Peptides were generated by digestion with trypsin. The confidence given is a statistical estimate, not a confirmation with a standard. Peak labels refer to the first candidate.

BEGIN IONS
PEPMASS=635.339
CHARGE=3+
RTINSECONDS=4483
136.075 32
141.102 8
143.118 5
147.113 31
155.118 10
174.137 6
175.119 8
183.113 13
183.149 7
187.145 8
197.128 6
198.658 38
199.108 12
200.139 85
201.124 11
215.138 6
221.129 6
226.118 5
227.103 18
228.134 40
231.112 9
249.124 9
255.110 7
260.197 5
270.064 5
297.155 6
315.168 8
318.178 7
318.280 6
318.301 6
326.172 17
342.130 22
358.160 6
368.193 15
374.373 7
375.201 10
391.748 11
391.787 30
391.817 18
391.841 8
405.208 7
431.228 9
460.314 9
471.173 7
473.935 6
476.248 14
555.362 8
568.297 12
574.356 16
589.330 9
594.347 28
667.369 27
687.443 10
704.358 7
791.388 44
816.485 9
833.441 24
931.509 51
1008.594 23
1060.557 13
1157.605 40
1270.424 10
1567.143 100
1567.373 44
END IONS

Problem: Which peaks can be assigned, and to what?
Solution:
- 147.113: y1 +K
- 260.197: y2 +I
- 187.145: y3^2 +L
- 460.314: y4 +S
- 574.356: y5 +N
- 687.443: y6 +I
- 816.485: y7 +E
- 931.509: y8 +D
- 1060.557: y9 +E
- 1157.605: y10 +P
- 228.134: b2 +NI
- 375.201: b3 +F
- 476.248: b4 +T
- 589.330: b5 +L
- 200.139: a2
- 297.155: int(INS-H2O)
- 315.168: int(INS)
- 342.130: int(PED)
- 358.160: int(DEI)
- 471.173: int(PEDE)

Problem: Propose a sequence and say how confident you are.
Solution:
  NIFTLSAPEDEINSLIK - 99%